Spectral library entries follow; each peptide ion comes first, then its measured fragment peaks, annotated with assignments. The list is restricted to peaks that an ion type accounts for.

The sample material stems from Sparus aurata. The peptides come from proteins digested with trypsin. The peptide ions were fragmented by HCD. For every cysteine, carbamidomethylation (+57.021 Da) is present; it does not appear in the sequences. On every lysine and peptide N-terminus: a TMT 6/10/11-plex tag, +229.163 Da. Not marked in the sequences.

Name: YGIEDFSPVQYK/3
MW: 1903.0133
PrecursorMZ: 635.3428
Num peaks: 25
101.07 12 Q immonium
120.08 88 F immonium
136.07 9 Y immonium
157.09 8 int SP-28
169.13 54 int PV-28
185.09 8 int SP
197.13 14 int PV
230.17 88 cleaved tag
235.11 9 int FS
365.24 9 a1
376.27 77 y1
377.28 9 y1 13C
393.23 23 b1
450.25 39 b2
535.35 23 a3
539.34 51 y2
563.34 33 b3
650.37 22 y3-17
651.38 7 y3-17 13C
667.39 34 y3
692.38 17 b4
807.40 100 b5
926.47 9 a6
954.46 9 b6
1023.50 9 b7-18
Chance of being right: 0.99